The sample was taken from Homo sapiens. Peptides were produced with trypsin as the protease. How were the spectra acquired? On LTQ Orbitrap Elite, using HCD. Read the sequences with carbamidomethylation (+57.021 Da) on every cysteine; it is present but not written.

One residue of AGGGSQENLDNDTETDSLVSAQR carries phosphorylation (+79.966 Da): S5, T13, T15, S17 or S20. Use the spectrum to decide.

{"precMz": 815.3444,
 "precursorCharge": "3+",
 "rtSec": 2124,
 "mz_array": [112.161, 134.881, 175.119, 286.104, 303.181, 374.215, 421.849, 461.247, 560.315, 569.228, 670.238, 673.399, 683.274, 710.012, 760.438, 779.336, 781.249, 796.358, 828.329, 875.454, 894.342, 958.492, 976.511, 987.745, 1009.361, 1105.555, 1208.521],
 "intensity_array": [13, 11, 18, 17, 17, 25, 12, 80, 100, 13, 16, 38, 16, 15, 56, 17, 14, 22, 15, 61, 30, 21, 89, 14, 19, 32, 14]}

The modification is located at S5, i.e. AGGGS[Phospho]QENLDNDTETDSLVSAQR. Take b8 at 781.249, b9 at 894.342 and b10 at 1009.361: this evidence fits S5 and not T13. b9 at 894.342, y9 at 976.511 and y10 at 1105.555 can be explained by S5 but not by T15. Agreement with y7 at 760.438, y8 at 875.454 and y9 at 976.511 is found for S5 but not for S17.

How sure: 0.99
Fragment assignments: 175.119: y1, 303.181: y2, 374.215: y3, 461.247: y4, 560.315: y5, 673.399: y6, 760.438: y7, 875.454: y8, 976.511: y9, 1105.555: y10, 781.249: b8, 894.342: b9, 1009.361: b10, 958.492: y9-H2O, 569.228: b7-H3PO4, 683.274: b8-H3PO4, 796.358: b9-H3PO4